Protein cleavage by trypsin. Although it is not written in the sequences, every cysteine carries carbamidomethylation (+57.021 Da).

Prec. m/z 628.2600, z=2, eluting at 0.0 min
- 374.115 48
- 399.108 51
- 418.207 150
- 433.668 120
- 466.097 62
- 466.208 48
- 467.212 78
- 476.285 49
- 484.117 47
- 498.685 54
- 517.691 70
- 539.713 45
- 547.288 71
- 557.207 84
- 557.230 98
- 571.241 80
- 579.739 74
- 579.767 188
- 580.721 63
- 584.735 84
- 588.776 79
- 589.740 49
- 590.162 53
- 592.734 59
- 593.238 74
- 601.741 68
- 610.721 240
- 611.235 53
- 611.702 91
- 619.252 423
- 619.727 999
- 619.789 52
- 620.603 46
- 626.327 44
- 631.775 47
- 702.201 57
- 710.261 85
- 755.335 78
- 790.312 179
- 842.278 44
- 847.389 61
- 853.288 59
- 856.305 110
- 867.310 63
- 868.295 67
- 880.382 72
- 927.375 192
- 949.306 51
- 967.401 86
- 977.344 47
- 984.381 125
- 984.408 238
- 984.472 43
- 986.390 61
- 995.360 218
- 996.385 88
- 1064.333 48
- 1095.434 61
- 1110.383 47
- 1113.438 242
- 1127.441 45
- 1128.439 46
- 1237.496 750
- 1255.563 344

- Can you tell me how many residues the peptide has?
  Residue count: 11.

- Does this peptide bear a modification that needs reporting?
  Yes, the peptide is modified: phosphorylation on Y6.

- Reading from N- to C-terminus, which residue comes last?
  Residue: lysine (K).

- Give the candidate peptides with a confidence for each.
  AAEGHY(+79.97)ASQNK - near certain, 99%

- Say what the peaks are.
  - b5, 466.21
- y5, 547.29
- y9²⁺, 557.23
- y10²⁺, 592.73
- y10²⁺+i, 593.24
- parent-H2O²⁺, 619.25
- y6, 790.31
- b8, 867.31
- y7, 927.38
- b9-H2O, 977.34
- y8, 984.38
- b9, 995.36
- y9-H2O, 1095.43
- y9, 1113.44

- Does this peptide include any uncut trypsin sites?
  It has none.

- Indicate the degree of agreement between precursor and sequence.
  The deviation from the calculated m/z of 628.2588 is +1.9 ppm.

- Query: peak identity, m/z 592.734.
  What appears at m/z 592.734 is y10²⁺, namely the last 10 residues (AEGHYASQNK), charge 2+.